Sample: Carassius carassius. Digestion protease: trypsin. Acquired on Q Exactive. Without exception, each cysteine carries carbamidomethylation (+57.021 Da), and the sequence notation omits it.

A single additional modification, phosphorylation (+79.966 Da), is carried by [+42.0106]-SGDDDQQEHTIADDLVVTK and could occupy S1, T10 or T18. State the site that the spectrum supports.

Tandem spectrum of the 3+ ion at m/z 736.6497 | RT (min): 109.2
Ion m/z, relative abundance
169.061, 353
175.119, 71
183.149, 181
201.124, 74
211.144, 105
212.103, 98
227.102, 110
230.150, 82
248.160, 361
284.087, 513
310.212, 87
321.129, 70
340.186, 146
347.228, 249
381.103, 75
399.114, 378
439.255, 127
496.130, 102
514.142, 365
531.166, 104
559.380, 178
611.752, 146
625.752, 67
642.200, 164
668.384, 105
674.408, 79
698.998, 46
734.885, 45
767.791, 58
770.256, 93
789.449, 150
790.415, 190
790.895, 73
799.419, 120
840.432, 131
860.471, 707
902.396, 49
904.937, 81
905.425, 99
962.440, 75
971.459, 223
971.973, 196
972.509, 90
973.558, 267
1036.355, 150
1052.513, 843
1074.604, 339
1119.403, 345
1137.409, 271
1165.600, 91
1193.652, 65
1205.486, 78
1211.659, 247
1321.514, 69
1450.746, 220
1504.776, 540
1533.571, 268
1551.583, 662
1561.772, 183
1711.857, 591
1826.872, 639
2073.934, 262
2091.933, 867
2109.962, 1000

Position of the modification: S1. Written out: [+42.0106]-S[+79.9663]GDDDQQEHTIADDLVVTK. Localization to S1 is in line with y10+ at 1074.604, y15+ at 1711.857 and y16+ at 1826.872; localization to T10 is not. y8+ at 860.471, y15+ at 1711.857 and y16+ at 1826.872 will fit S1 but will not fit T18.

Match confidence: very high, 99%
Peak assignments: y2+ +TK 248.160 | y3+ +V 347.228 | y5+ +LV 559.380 | y6+ +D 674.408 | y8+ +AD 860.471 | y9+ +I 973.558 | y10+ +T 1074.604 | y11+ +H 1211.659 | y13++ +QE 734.885 | y15+ +DQ 1711.857 | y16+ +D 1826.872 | y17++ +D 971.459 | y2-H2O+ 230.150 | y11-H2O+ 1193.652 | y13-H2O+ 1450.746 | y16-H2O++ 904.937 | y16-NH3++ 905.425 | y17-H2O++ 962.440 | b2-H3PO4+ 169.061 | b3-H3PO4+ 284.087 | b4-H3PO4+ 399.114 | b5-H3PO4+ 514.142 | b6-H3PO4+ 642.200 | b7-H3PO4+ 770.256 | b9-H3PO4+ 1036.355 | b10-H3PO4+ 1137.409 | b11-H3PO4++ 625.752 | b14-H3PO4+ 1551.583 | internal-VT 201.124